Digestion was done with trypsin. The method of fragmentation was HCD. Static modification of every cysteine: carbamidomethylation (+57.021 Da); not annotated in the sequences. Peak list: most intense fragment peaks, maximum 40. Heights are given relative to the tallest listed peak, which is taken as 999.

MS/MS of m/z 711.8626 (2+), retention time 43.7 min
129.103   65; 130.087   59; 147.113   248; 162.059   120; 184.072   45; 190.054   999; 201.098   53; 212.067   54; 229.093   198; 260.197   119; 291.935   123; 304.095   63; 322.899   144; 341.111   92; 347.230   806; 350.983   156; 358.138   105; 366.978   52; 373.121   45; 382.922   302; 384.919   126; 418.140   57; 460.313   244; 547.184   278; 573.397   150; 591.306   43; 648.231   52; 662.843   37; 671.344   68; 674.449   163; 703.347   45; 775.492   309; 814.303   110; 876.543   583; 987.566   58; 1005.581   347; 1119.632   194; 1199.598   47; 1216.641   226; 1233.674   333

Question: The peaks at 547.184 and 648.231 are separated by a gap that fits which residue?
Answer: A difference of 101.047 is observed; it matches threonine (T), residue mass 101.048.

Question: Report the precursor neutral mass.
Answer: It is 1421.711 Da, since (m/z − 1.00728) × 2 gives that value.

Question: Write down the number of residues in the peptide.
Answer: 12 residues in total.

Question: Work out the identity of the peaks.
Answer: 190.054 b1, 347.230 y3, 876.543 y8, 1005.581 y9, 1233.674 y11, 775.492 y7, 547.184 b4, 147.113 y1, 460.313 y4, 1216.641 y11-NH3, 229.093 internal NN, 1119.632 y10, 674.449 y6, 573.397 y5, 162.059 a1, 260.197 y2, 358.138 internal NNE, 129.103 y1-H2O, 304.095 b2, 130.087 y1-NH3, 987.566 y9-H2O, 418.140 b3, 201.098 internal NN-CO, 648.231 b5, 703.347 precursor-NH3^2

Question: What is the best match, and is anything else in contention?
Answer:
* [Acetyl]-M[Oxidation]NNETTTLISLK | confident

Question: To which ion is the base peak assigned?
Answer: The ion b1 gives the peak at m/z 190.054; it corresponds to the first residue (M), charge 1+.